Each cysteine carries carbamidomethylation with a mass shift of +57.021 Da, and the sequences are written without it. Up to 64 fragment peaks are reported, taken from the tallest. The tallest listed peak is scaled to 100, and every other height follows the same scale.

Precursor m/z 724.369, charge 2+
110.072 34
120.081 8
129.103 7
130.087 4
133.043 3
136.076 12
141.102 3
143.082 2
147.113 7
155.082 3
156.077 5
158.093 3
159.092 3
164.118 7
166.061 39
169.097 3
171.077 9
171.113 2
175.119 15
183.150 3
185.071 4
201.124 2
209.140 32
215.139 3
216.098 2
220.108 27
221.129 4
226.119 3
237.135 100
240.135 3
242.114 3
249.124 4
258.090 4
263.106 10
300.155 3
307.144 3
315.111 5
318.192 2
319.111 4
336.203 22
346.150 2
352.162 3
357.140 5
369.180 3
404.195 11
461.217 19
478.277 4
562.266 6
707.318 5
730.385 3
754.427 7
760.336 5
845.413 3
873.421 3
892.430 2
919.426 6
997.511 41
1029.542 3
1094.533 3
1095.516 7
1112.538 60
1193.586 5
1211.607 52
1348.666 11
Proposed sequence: VHVN(deam)GGEYIGFVR (near certain)
Matched intensity: 62%; Bonds covered: 7 of 12; From protein: ER membrane protein complex subunit 7 homolog (LOC118266496, A0A2H1VV04); Protein's organism: Spodoptera frugiperda; Observed mass: 1446.723 Da; Order taken from the database: G5-E7, Y8-I9, G10-V12
Identified fragments:
imm(H)	110.072
imm(F)	120.081
imm(Y)	136.076
y(1)-17	158.093
int IG	171.113
y(1)	175.119
a(2)	209.140
b(2)	237.135
b(3)-18	318.192
b(3)	336.203
int HVN(deam)	352.162
y(4)	478.277
y(6)	754.427
y(9)	997.511
y(10)-18	1094.533
y(10)-17	1095.516
y(10)	1112.538
y(11)-18	1193.586
y(11)	1211.607
y(12)	1348.666

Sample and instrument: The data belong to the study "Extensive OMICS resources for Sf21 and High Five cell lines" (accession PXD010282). The study's record names Spodoptera frugiperda and Trichoplusia ni. Experimental condition: strain: Sf21; material: cells; extract: tryptic peptides, high pH reversed-phase prefractionated; method: MaxQuant Andromeda peak list, HCD FTMS. Digestion protease: trypsin. These are deconvoluted peaks, so an ion of higher charge, the precursor included, can appear at its 1+ m/z.